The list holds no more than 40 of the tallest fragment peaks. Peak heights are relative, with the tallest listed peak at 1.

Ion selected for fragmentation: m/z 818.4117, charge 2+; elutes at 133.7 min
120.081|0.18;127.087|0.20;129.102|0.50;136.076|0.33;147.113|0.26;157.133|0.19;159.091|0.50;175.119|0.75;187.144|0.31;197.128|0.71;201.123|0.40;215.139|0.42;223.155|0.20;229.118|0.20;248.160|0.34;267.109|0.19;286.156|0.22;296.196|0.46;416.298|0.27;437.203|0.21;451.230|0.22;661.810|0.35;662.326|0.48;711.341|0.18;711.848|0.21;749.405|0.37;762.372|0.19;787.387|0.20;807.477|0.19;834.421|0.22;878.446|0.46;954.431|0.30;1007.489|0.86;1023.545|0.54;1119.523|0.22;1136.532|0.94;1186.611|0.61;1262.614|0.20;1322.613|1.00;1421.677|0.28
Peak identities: 175.119 [y1 +R] | 749.405 [y6] | 878.446 [y7 +E] | 1007.489 [y8 +E] | 1136.532 [y9 +E] | 1322.613 [y10 +W] | 661.810 [y10^2+] | 1421.677 [y11 +V] | 711.341 [y11^2+] | 215.139 [b2 +IT] | 197.128 [b2-18] | 296.196 [b3-18] | 187.144 [a2] | 201.123 [internal TV] | 286.156 [internal VW] | 120.081 [Imm-F] | 159.091 [Imm-W] | 711.848 [y11^2+ iso1]
Sequence: ITVWEEENFQGKR [99%]
PTMs: none; Chemical formula: C73H110N20O23; Calculated monoisotopic mass: 1634.8053 Da; Precursor mass error: +2.2 ppm; Intensity explained: 58%; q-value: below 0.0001; Taxon: Danio rerio; Measured neutral mass: 1634.809 Da
Apparently also in the isolation window: ALEHYTDLYDIKR [z=2] - 416.298 [y3] | 451.230 [b4] | 807.477 [y6] | 1023.545 [y8] | 1186.611 [y9]

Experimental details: In terms of species, the sample is from Danio rerio. The sample: material: whole brain homogenate. Proteolytic enzyme: trypsin. Spectrometer: Q Exactive.